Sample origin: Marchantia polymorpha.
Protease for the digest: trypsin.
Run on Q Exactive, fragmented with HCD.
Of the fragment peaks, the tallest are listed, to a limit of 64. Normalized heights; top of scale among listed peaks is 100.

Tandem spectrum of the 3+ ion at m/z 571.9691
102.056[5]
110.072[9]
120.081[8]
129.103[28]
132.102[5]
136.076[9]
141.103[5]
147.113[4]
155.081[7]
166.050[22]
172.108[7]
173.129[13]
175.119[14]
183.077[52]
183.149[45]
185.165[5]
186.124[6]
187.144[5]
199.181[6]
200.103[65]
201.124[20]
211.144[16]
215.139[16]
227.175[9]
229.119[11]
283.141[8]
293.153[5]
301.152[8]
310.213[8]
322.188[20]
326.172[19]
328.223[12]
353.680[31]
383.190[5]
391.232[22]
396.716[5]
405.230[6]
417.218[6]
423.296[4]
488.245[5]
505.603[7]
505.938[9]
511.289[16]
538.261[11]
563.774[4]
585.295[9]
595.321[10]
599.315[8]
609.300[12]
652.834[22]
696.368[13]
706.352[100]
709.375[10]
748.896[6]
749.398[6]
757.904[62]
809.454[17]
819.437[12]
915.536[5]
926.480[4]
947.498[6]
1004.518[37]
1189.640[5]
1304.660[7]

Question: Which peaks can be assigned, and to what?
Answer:
175.119 y1 +R
322.188 y2 +F
538.261 y4 +SE
609.300 y5 +A
706.352 y6 +P
353.680 y6++
819.437 y7 +I
947.498 y8 +Q
1004.518 y9 +G
1189.640 y11 +GK
595.321 y11++
1304.660 y12 +D
652.834 y12++
709.375 y13++ +I
757.904 y14++ +P
505.603 y14+++
200.103 b2 +AQ
748.896 y14-H2O++
183.077 b2-NH3
749.398 b8-H2O
172.108 a2
183.149 int PI-CO
186.124 int GK
201.124 int ID-CO
211.144 int PI
229.119 int ID
301.152 int DGK
326.172 int PID
383.190 int PIDG
511.289 int PIDGK
102.056 imm E
120.081 imm F
505.938 y14+++ iso1

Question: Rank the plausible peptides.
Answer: AQPIDGKGQIPASEFR
Match probability: 99%
Alternative assignments: nothing close